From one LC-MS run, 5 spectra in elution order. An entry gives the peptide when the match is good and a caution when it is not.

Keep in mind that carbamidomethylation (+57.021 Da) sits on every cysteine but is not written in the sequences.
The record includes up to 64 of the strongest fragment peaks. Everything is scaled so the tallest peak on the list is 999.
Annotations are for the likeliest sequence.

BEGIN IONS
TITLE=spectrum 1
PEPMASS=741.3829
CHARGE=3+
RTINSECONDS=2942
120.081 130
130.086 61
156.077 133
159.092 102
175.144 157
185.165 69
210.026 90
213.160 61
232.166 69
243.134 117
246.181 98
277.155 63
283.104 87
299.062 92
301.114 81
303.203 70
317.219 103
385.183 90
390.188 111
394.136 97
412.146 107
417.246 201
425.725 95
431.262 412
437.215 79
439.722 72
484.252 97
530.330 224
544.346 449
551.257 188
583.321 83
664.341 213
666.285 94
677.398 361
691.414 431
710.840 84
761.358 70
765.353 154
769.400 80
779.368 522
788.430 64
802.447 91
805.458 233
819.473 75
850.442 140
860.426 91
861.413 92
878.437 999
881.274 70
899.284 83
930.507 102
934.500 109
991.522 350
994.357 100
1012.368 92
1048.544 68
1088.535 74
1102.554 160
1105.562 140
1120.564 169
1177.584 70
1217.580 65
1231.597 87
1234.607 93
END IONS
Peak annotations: b7 = 860.43 | b9 +EL = 1102.55 | b10 +E = 1231.60
Top candidate: LCETN[+0.9840]IKELERQLQQYR
Confidence: long shot, 30%

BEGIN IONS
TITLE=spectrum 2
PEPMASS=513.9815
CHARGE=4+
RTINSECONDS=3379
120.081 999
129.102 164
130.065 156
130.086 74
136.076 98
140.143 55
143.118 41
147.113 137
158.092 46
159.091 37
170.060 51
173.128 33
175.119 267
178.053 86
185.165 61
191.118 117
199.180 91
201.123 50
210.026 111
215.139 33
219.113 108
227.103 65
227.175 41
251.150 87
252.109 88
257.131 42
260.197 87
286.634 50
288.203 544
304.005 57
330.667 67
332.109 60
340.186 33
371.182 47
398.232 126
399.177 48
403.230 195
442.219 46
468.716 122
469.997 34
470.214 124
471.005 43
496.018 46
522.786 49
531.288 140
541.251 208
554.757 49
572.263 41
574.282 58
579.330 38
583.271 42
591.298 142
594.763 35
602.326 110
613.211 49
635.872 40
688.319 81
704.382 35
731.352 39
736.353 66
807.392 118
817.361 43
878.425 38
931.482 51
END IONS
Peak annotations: y1 +R = 175.12 | y2 +I = 288.20 | y3 +D = 403.23 | y4 +Q = 531.29 | y5 +A = 602.33 | b3 +GGH = 252.11 | b4 +F = 399.18 | b5 +A = 470.21 | b6 +A = 541.25 | b7 +F = 688.32 | b8 +E = 817.36 | b11++ +EPE[+52.9115] = 613.21 | y1-NH3 = 158.09 | a4 = 371.18 | a5 = 442.22 | int FA-CO = 191.12 | int LL-CO = 199.18 | int FA = 219.11 | int EP = 227.10 | int LL = 227.18 | immonium F = 120.08
Top candidate: GGHFAAFEEPELLAQDIR plus an iron(III) ion in place of three protons (+52.911 Da), site not determined
Confidence: very likely, 90%

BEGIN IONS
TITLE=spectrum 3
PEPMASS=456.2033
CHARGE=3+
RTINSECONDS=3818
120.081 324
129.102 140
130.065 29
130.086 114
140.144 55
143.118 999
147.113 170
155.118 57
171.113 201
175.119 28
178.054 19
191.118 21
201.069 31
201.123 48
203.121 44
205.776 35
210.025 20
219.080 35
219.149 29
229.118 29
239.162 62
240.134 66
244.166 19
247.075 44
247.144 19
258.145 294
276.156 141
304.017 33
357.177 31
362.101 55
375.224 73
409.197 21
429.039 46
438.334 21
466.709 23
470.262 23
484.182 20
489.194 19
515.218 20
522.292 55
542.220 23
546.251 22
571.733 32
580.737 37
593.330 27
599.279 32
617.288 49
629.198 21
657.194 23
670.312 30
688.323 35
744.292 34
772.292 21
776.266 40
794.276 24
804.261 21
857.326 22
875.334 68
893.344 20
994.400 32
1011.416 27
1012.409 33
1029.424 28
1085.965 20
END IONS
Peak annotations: y1 +K = 147.11 | y2 +E = 276.16 | y3 +V = 375.22 | y4 +F = 522.29 | y5 +A = 593.33 | b2 +AV = 171.11 | y1-H2O = 129.10 | y1-NH3 = 130.09 | y2-H2O = 258.15 | y8-H2O++ = 466.71 | a2 = 143.12 | int VE-CO = 201.12 | int MD-CO = 219.08 | int FV-CO = 219.15 | int VE = 229.12 | int MD = 247.08 | int FV = 247.14 | immonium F = 120.08
Top candidate: AVMDDFAAFVEK + an aluminium ion in place of three protons (+23.958 Da) (site open)
Confidence: very likely, 90%

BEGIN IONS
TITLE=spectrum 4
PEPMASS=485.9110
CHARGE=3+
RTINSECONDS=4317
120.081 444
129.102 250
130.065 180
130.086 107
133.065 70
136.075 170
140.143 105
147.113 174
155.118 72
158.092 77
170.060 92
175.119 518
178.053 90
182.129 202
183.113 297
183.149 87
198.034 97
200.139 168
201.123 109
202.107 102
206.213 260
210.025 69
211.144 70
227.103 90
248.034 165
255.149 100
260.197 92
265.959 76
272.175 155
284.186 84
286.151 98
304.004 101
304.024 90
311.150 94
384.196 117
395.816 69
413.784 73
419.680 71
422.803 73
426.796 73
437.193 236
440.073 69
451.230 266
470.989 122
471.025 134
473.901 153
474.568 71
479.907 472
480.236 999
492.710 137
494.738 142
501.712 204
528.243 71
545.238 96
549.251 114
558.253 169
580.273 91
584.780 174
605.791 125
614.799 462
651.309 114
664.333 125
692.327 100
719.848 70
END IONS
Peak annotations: y1 +R = 175.12 | y3 +FE = 451.23 | y4 +E = 580.27 | y5 +A = 651.31 | y8++ +E[+37.9469]AL = 501.71 | y9++ +L = 558.25 | y10++ +I = 614.80 | y11++ +V = 664.33 | b6 = 692.33 | y1-NH3 = 158.09 | y2-H2O = 286.15 | y8-H2O++ = 492.71 | y9-H2O++ = 549.25 | y10-H2O++ = 605.79 | a2 = 200.14 | prec-H2O+++ = 479.91 | prec-NH3+++ = 480.24 | immonium F = 120.08
Top candidate: QVILEALAEFER with a calcium ion in place of two protons (+37.947 Da); the site is not settled
Confidence: very likely, 90%

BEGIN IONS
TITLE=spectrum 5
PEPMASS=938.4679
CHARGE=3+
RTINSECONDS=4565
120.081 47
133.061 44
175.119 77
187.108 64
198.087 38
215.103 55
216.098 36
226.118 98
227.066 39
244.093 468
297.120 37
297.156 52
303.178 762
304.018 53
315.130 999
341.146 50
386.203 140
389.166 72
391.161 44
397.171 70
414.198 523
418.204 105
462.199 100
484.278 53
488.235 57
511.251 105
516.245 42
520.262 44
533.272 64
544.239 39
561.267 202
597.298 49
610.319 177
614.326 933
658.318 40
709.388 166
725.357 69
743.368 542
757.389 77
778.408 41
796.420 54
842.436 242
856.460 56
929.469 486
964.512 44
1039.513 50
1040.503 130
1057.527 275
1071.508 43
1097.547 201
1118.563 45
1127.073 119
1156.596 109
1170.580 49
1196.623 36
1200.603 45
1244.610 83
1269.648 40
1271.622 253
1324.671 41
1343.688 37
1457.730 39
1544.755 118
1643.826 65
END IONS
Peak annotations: y1 +R = 175.12 | y2 +Q = 303.18 | y3 +D = 418.20 | y5 +PV = 614.33 | y6 +E = 743.37 | y7 +V = 842.44 | y8 +S = 929.47 | y9 +Q = 1057.53 | y10 +V = 1156.60 | y11 +D = 1271.62 | y13 +SV = 1457.73 | y14 +S = 1544.76 | y15 +V = 1643.83 | y21++ = 1127.07 | y22++ +F = 1200.60 | b2 +DQ = 244.09 | b3 +A = 315.13 | b4 +V = 414.20 | b5 +F = 561.27 | b6 +P = 658.32 | b10 = 1071.51 | b11 +V = 1170.58 | b12 +V = 1269.65 | y5-NH3 = 597.30 | y6-H2O = 725.36 | y9-H2O = 1039.51 | y9-NH3 = 1040.50 | y9-H2O++ = 520.26 | y21-NH3++ = 1118.56 | b2-NH3 = 227.07 | b3-H2O = 297.12 | b4-NH3 = 397.17 | b5-NH3 = 544.24 | a2 = 216.10 | a4 = 386.20 | a5 = 533.27 | int VS = 187.11 | int VD = 215.10 | int PQ = 226.12 | int PQN[+0.9840] = 341.15 | int SSVD = 389.17 | int PQN[+0.9840]GL = 511.25 | int PQN[+0.9840]GLV = 610.32 | immonium F = 120.08
Top candidate: DQAVFPQN[+0.9840]GLVVSSVDVQSVEPVDQR
Confidence: very likely, 95%

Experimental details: organism=Homo sapiens. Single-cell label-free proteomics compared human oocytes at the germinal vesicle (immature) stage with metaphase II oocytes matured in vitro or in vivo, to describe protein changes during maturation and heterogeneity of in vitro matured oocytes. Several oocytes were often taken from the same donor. The sample: material: oocyte (single cell); time: germinal vesicle stage; treatment: none (immature). Protease used: trypsin. The instrument in this experiment was Q Exactive HF; ions were fragmented by HCD.